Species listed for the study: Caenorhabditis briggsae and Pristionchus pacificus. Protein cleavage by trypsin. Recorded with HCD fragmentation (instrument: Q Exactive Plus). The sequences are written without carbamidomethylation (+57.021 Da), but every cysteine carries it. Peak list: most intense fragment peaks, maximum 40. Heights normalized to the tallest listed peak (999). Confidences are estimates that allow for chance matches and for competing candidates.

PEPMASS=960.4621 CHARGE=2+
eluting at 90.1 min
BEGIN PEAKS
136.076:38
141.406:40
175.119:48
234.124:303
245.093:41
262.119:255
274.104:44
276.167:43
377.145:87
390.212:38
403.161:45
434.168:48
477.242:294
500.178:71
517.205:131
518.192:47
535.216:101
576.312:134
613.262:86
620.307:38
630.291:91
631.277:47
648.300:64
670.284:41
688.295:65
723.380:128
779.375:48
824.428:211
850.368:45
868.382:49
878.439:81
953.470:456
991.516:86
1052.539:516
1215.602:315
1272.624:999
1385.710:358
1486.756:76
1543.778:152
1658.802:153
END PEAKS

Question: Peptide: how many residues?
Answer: It has 17 residues.

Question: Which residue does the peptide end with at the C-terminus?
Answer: R = arginine.

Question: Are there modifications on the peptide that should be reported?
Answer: None to report.

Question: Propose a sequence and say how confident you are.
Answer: NFDGTLGYVETFVSNTR [confident]

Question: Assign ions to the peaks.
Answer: imm Y = 136.076, y1 = 175.119, a2 = 234.124, b2-NH3 = 245.093, b2 = 262.119, DGT internal = 274.104, y2 = 276.167, b3 = 377.145, y3 = 390.212, b4 = 434.168, y4 = 477.242, b5-H2O = 517.205, b5-NH3 = 518.192, b5 = 535.216, y5 = 576.312, a6 = 620.307, b6-H2O = 630.291, b6-NH3 = 631.277, b6 = 648.300, b7-NH3 = 688.295, y6 = 723.380, y7 = 824.428, b8-H2O = 850.368, b8 = 868.382, y8 = 953.470, y9 = 1052.539, y10 = 1215.602, y11 = 1272.624, y12 = 1385.710, y13 = 1486.756, y14 = 1543.778, y15 = 1658.802

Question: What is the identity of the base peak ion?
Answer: mz=1272.624; ion=y11; description=the last 11 residues (GYVETFVSNTR), charge 1+